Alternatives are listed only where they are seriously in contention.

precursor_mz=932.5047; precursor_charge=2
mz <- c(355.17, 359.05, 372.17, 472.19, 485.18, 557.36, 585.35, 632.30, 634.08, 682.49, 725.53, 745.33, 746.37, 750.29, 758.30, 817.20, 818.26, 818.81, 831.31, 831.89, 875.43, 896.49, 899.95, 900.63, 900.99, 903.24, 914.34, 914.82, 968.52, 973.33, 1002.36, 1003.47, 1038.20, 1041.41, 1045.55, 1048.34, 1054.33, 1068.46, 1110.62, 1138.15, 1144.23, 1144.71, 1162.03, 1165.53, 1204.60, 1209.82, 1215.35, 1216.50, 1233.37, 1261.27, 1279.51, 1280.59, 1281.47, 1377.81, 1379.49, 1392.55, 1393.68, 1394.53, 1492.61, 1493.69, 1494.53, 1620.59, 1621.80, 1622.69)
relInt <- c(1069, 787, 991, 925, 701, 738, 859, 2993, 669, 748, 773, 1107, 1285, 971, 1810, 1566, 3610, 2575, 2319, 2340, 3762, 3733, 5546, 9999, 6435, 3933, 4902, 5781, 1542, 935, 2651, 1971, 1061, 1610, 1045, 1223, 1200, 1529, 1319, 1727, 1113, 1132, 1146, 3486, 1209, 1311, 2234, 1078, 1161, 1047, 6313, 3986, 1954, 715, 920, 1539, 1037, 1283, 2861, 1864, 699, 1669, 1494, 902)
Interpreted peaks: 372.17 -> y3, 485.18 -> y4, 632.30 -> y5, 745.33 -> y6, 1002.36 -> y8, 1165.53 -> y9, 1279.51 -> y10, 1392.55 -> y11, 359.05 -> b3, 472.19 -> b4, 585.35 -> b5, 1379.49 -> b11, 1492.61 -> b12, 1620.59 -> b13, 682.49 -> b6-NH3, 973.33 -> b8-NH3, 1215.35 -> b10-NH3, 557.36 -> a5, 1003.47 -> y8 iso1, 1216.50 -> b10-NH3 iso1, 1280.59 -> y10 iso1, 1393.68 -> y11 iso1, 1493.69 -> b12 iso1
ID: MLNLLNYQELFIQPK (very strong)
Chemical formula: C87H138N20O23S
Monoisotopic mass: 1862.9964 Da
Precursor error: -0.9 ppm
Matched intensity: 32%
Species: Saccharomyces cerevisiae
Measured neutral mass: 1862.995 Da
Stretches of unproven order: M1-N3, Q8-E9, P14-K15

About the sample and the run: Sample species: Saccharomyces cerevisiae. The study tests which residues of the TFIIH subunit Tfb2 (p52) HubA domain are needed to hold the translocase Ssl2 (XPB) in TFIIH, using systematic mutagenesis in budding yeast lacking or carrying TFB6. Sample details: material: Rad3-protein A immunoprecipitate (TFIIH) from whole-cell extract; medium: CSM minus leucine; extract: IgG pull-down, TEV elution, trypsin digest. Enzyme: trypsin. Which instrument? Orbitrap Eclipse. Fragment tolerance: 0.5 m/z.